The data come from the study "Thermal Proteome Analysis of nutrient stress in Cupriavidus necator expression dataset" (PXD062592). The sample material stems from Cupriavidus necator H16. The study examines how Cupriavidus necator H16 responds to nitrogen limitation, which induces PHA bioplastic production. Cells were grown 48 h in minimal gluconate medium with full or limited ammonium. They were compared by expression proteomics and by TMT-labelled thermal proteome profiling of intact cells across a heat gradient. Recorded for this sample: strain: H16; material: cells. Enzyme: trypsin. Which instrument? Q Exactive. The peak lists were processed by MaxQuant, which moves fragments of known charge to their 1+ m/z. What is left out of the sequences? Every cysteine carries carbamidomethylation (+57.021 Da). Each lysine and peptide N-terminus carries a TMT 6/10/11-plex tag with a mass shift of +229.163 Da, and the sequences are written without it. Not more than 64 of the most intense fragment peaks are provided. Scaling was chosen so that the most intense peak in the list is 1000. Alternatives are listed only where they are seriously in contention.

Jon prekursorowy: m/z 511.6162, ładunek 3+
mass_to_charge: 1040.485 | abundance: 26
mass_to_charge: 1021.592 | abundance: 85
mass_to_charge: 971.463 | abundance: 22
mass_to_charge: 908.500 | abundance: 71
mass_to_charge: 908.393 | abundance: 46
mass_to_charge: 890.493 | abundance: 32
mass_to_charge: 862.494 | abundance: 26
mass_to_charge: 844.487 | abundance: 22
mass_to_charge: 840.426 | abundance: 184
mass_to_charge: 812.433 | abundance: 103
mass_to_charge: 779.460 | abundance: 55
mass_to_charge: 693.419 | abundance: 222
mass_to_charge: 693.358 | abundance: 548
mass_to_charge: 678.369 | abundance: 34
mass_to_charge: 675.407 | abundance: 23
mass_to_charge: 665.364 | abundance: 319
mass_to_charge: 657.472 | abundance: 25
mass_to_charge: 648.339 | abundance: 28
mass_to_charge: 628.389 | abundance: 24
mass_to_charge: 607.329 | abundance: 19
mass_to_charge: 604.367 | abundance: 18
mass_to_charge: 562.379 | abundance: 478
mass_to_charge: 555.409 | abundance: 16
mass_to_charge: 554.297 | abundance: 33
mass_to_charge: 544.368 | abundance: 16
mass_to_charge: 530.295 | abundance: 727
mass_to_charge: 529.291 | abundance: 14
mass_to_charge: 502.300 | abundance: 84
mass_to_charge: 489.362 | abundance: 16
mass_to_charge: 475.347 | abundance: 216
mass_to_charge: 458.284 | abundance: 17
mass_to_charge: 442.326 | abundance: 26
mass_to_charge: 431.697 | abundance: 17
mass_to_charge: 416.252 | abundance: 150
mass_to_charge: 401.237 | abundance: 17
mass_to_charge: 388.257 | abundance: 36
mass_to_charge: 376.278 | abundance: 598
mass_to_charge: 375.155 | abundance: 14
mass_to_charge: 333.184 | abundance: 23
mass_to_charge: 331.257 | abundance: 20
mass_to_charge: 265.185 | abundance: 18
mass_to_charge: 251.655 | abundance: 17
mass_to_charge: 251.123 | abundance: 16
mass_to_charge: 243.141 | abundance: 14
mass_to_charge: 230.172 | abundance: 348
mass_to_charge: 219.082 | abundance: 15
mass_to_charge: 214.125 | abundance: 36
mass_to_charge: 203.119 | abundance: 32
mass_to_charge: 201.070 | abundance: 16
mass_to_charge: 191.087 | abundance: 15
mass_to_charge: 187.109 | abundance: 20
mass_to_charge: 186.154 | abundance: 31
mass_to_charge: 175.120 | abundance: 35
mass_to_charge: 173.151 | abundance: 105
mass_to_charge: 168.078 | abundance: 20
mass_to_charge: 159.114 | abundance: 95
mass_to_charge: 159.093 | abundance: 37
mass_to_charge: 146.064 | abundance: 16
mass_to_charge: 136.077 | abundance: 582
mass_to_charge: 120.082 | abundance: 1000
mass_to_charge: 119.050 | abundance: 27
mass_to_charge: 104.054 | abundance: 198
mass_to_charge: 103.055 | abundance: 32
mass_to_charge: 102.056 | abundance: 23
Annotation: 104.054 M immonium, 120.082 F immonium, 136.077 Y immonium, 159.093 W immonium, 159.114 internal-SV-CO, 187.109 internal-SV, 191.087 internal-MS-CO, 201.070 internal-MS-H2O, 219.082 internal-MS, 230.172 intact tag, 376.278 y1, 388.257 a1, 416.252 b1, 475.347 y2, 502.300 a2, 530.295 b2, 544.368 y3-H2O, 562.379 y3, 665.364 a3, 675.407 y4-H2O, 693.358 b3, 693.419 y4, 812.433 a4, 840.426 b4, 971.463 b5, 1040.485 b6-H2O
Plausible peptides: {"WNYFMSVK": "99%"}
Mods: only the fixed ones; Molecular formula: C68[13C]8H111N13[15N]2O16S; Calculated mass: 1531.8263 Da; Bond coverage: 7 of 7; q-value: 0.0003